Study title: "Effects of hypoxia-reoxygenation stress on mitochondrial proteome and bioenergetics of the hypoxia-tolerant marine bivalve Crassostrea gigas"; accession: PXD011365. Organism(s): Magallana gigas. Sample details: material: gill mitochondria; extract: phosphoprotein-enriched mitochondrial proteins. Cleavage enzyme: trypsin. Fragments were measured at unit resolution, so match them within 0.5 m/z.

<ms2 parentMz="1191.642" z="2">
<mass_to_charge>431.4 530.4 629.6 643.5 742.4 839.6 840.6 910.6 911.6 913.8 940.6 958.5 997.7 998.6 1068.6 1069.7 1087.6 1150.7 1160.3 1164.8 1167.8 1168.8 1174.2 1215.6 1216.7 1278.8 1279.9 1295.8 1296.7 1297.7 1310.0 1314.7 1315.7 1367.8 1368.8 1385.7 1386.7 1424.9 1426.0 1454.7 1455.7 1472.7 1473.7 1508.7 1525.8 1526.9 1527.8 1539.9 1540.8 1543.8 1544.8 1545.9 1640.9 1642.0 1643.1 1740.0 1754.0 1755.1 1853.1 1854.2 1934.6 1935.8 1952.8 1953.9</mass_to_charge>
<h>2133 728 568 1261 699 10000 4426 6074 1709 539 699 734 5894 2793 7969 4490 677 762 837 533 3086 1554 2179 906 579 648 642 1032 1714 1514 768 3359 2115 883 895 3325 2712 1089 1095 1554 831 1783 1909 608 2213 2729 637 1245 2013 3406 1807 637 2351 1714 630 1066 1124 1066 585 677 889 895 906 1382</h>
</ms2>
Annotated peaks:
y4: 431.4
y5 +V: 530.4
y6 +L: 643.5
y8 +PV: 839.6
y9 +A: 910.6
y10 +S: 997.7
y11 +A: 1068.6
y12 +V: 1167.8
y13 +Q: 1295.8
y14 +E: 1424.9
y15 +D: 1539.9
y16 +T: 1640.9
y17 +L: 1754.0
b9: 958.5
b10 +E: 1087.6
b11 +Q: 1215.6
b12 +V: 1314.7
b13 +A: 1385.7
b14 +S: 1472.7
b15 +A: 1543.8
b17 +PV: 1740.0
b18 +L: 1853.1
y12-NH3: 1150.7
y13-NH3: 1278.8
b9-H2O: 940.6
b12-H2O: 1296.7
b13-H2O: 1367.8
b13-NH3: 1368.8
b14-H2O: 1454.7
b15-H2O: 1525.8
b15-NH3: 1526.9
y8 isotope: 840.6
y9 isotope: 911.6
y10 isotope: 998.6
y11 isotope: 1069.7
y12 isotope: 1168.8
b11 isotope: 1216.7
y13-NH3 isotope: 1279.9
b12 isotope: 1315.7
b13 isotope: 1386.7
y14 isotope: 1426.0
b14 isotope: 1473.7
b15-NH3 isotope: 1527.8
b15 isotope: 1544.8
y16 isotope: 1642.0
y17 isotope: 1755.1
b18 isotope: 1854.2
Proposed peptides:
1. AELDSLLTDEQVASAPVLVLGNK | very high
Formula: C104H176N26O37
Intensity explained: 86%
Cleavages seen: 13 of 22
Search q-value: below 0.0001
Observed mass: 2381.269 Da
Order taken from the database: A1-L6, P16-V17, L20-K23